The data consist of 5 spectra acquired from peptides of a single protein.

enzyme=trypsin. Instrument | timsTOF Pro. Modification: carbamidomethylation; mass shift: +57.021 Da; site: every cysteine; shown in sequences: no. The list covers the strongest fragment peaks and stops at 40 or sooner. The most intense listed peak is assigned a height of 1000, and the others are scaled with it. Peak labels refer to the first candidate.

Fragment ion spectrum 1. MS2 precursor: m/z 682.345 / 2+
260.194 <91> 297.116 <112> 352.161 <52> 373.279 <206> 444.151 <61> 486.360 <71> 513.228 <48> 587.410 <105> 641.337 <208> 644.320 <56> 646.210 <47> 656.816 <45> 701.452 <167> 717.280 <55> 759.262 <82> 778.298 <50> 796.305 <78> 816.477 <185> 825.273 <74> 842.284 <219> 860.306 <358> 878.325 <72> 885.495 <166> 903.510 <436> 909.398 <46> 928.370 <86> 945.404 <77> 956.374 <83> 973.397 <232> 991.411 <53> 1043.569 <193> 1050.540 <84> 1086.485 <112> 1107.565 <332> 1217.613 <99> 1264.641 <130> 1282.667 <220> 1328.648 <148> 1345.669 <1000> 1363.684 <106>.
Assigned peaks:
- 260.194: y2
- 373.279: y3
- 486.360: y4
- 587.410: y5
- 701.452: y6
- 816.477: y7
- 903.510: y8
- 1050.540: y9
- 1107.565: y10
- 878.325: b8
- 991.411: b9
- 885.495: y8-H2O
- 1043.569: y10-CH4SO
- 1217.613: y11-H2O
- 297.116: b3-NH3
- 444.151: b4-NH3
- 646.210: b6-NH3
- 759.262: b7-H2O
- 973.397: b9-H2O
- 1086.485: b10-H2O
- 1363.684: precursor
Top hit: QQGM(ox)SDNTIIIK (99%)

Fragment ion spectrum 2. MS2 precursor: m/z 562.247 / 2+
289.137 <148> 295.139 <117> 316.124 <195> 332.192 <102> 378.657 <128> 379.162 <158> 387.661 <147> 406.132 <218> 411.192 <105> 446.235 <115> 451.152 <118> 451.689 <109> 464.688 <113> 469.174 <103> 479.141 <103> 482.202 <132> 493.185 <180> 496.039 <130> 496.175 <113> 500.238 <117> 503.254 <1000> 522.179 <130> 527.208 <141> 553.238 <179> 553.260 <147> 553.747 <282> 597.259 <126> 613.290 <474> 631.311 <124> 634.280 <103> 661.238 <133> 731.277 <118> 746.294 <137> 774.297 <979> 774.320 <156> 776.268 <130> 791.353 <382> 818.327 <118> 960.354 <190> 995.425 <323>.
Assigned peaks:
- 332.192: y3
- 446.235: y4
- 503.254: y5
- 631.311: y6
- 791.353: y7
- 995.425: y9
- 493.185: b4
- 774.320: y7-NH3
- 387.661: y7-NH3(2+)
- 316.124: b3-NH3
- 661.238: b6-NH3
- 774.297: b7-H2O
- 960.354: b9-NH3
- 553.238: precursor-H2O(2+)
Top hit: QGFCQGNANK (99%)

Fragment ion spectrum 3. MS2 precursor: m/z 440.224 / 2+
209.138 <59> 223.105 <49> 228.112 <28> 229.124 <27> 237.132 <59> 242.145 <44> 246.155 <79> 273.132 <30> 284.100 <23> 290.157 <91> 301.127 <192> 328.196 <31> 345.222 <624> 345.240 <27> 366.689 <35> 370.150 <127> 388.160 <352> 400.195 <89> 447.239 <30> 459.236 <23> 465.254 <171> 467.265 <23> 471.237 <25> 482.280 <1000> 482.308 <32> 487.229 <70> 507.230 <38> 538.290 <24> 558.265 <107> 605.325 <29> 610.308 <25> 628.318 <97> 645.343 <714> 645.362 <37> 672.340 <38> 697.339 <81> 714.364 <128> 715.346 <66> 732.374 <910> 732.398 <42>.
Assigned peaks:
- 246.155: y2
- 345.222: y3
- 482.280: y4
- 645.343: y5
- 732.374: y6
- 366.689: y6(2+)
- 328.196: y3-NH3
- 465.254: y4-NH3
- 628.318: y5-NH3
- 714.364: y6-H2O
- 715.346: y6-NH3
- 209.138: int(HV-CO)
- 237.132: int(HV)
- 273.132: int(YH-CO)
- 301.127: int(YH)
- 370.150: int(SYH-H2O)
- 388.160: int(SYH)
- 400.195: int(YHV)
- 487.229: int(SYHV)
Top hit: FSYHVAR (99%)

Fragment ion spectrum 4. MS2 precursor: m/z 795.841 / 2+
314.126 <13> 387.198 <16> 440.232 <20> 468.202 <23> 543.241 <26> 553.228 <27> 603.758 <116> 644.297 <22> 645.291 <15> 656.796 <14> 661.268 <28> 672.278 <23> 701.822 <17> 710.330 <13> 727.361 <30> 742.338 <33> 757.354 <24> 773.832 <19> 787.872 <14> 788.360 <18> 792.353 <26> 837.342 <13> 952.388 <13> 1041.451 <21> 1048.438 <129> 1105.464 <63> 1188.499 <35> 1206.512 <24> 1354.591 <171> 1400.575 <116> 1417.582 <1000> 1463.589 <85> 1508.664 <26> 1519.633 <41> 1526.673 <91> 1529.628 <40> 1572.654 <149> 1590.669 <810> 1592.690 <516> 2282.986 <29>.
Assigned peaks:
- 440.232: y3
- 644.297: y5
- 1048.438: y8
- 1105.464: y9
- 553.228: y9(2+)
- 1206.512: y10
- 603.758: y10(2+)
- 661.268: y11(2+)
- 1519.633: y13
- 543.241: b6
- 727.361: y6-CH4SO
- 1188.499: y10-H2O
- 1354.591: y12-CH4SO
- 1400.575: y12-H2O
- 468.202: b5-H2O
- 1590.669: precursor
Top hit: ATPDTGPCFGM(ox)HQR (99%)

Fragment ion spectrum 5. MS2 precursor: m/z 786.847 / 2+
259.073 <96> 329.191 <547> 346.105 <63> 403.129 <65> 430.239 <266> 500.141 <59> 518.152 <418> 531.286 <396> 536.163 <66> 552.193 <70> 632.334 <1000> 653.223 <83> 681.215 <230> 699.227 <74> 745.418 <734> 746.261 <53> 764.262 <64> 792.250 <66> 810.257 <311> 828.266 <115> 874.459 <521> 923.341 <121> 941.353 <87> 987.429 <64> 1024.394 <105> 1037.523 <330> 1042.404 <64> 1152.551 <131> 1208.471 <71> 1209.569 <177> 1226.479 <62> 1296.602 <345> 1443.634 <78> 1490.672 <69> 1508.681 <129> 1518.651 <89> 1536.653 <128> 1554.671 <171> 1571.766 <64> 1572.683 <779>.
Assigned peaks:
- 329.191: y3
- 430.239: y4
- 531.286: y5
- 632.334: y6
- 745.418: y7
- 874.459: y8
- 1037.523: y9
- 1152.551: y10
- 1209.569: y11
- 1296.602: y12
- 1443.634: y13
- 536.163: b5
- 699.227: b6
- 828.266: b7
- 941.353: b8
- 1042.404: b9
- 259.073: b2-H2O
- 346.105: b3-H2O
- 403.129: b4-H2O
- 518.152: b5-H2O
- 681.215: b6-H2O
- 810.257: b7-H2O
- 923.341: b8-H2O
- 1024.394: b9-H2O
- 1226.479: b11-H2O
- 1572.683: precursor
Top hit: EM(ox)SGDYELTTTPGR (99%)

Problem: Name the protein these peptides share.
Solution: Protein AMBP (LOC116035099, A0A8C9X698, Sander lucioperca).

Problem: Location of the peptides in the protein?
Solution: EMSGDYELTTTPGR (94-107), FSYHVAR (108-114), QQGMSDNTIIIK (172-183), ATPDTGPCFGMHQR (235-248), QGFCQGNANK (319-328).

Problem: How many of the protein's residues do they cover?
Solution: covered=57; length=352 residues; coverage=16%